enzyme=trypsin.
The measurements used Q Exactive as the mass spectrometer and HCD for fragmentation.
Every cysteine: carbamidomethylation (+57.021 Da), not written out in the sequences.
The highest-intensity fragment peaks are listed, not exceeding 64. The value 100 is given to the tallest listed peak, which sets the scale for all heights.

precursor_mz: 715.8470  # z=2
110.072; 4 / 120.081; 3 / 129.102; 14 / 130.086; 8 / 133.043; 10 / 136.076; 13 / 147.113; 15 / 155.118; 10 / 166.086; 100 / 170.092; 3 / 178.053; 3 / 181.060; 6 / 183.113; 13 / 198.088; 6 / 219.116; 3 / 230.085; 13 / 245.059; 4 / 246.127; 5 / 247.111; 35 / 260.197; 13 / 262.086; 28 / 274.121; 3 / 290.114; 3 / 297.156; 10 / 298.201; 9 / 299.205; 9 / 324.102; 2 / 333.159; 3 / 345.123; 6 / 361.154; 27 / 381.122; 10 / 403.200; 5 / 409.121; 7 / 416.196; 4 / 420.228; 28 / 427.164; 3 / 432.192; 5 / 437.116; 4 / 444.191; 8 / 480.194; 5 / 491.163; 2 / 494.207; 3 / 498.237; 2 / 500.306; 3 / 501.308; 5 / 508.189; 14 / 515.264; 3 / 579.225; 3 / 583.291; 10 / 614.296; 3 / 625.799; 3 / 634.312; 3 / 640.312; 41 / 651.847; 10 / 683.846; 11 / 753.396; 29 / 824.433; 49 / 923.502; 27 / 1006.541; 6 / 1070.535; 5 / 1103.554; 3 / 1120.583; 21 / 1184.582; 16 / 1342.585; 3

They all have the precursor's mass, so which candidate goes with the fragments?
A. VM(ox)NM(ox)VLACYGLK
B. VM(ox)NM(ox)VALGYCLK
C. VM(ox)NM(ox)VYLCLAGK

B

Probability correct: 99%
Labelled peaks: y1 +K = 147.113; y2 +L = 260.197; y3 +C = 420.228; y4 +Y = 583.291; y5 +G = 640.312; y6 +L = 753.396; y7 +A = 824.433; y8 +V = 923.502; y9 +M(ox) = 1070.535; y10 +N = 1184.582; b2 +VM(ox) = 247.111; b3 +N = 361.154; b4 +M(ox) = 508.189; y1-H2O = 129.102; y1-NH3 = 130.086; y3-NH3 = 403.200; y9-CH4SO = 1006.541; y10-CH4SO = 1120.583; b2-CH4SO = 183.113; b3-CH4SO = 297.156; b4-CH4SO = 444.191; b4-NH3 = 491.163; b6-CH4SO = 614.296; a2 = 219.116; a3 = 333.159; a4 = 480.194; p-CH4SO(2+) = 683.846; int CL-CO = 246.127; int M(ox)N = 262.086; int CL = 274.121; int YC = 324.102; int GYC = 381.122; int M(ox)NM(ox) = 409.121; int NM(ox)VA = 432.192; int LGYC = 494.207; imm C(cam) = 133.043; imm Y = 136.076